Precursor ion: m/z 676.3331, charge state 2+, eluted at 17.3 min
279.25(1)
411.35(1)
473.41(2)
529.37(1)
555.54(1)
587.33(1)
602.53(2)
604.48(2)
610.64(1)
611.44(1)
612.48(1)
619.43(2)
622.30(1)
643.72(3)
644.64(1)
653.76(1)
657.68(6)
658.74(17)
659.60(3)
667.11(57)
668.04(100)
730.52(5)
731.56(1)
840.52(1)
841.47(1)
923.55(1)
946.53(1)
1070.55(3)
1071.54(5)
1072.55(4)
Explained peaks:
parent-H2O++: 667.11
y(6)+: 730.52
y(4)+: 473.41
y(6)+ M+1: 731.56
Leading candidate: QNYTDKEGQLR
Confidence: firm
Alternatives: nothing close
Modifications: none
Elemental formula: C56H90N18O21
Calculated monoisotopic mass: 1350.6528 Da
Error: -0.8 ppm
Share of listed intensity explained: 28%
Cleavages seen: 2 of 10

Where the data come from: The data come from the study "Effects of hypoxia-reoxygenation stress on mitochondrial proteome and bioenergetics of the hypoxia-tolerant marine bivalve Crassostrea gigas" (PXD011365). Derived from Magallana gigas. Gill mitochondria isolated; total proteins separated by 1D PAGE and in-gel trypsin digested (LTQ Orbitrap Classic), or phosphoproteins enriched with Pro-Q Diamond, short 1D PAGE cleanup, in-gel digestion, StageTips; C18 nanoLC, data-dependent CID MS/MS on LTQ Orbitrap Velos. Experimental condition: material: gill mitochondria. The digesting enzyme was trypsin. Dissociation method: CID. Fragments were measured at unit resolution, so match them within 0.5 m/z.